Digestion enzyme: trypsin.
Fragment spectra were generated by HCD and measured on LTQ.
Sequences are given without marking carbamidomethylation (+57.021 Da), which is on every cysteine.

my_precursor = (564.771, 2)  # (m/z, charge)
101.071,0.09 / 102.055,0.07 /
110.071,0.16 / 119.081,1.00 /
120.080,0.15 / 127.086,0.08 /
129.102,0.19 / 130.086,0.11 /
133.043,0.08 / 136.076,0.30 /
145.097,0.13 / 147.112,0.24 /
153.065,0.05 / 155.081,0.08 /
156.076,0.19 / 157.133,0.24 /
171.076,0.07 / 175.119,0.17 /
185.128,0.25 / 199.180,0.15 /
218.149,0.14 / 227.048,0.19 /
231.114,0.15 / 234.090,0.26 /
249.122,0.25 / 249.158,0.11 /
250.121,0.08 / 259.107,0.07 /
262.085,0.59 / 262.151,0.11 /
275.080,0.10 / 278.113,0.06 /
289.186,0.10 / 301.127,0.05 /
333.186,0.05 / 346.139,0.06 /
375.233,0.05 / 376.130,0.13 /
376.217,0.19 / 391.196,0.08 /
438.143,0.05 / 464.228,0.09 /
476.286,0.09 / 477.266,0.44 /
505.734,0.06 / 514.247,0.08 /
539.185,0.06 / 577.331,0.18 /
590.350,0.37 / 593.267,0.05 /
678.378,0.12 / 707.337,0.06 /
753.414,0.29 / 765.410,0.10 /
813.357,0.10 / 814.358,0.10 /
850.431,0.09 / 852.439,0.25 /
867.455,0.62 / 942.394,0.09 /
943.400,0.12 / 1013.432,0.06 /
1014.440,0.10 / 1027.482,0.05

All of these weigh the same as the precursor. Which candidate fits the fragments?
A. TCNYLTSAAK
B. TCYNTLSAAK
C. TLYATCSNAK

Result: A, TCNYLTSAAK. The counts of b and y ions that match are 13 for A, 10 for B and 4 for C.

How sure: secure, 99%
Annotation:
y1	147.11
y2	218.15
y3	289.19
y4	376.22
y5	477.27
y6	590.35
y7	753.41
y8	867.46
y9	1027.48
y9++	514.25
b2	262.09
b3	376.13
b4	539.19
y1-H2O	129.10
y1-NH3	130.09
y8-NH3	850.43
y9-NH3++	505.73
a2	234.09
int. CN	275.08
int. NY	278.11
int. NYL	391.20
int. CNY	438.14
immonium C(cam)	133.04
immonium Y	136.08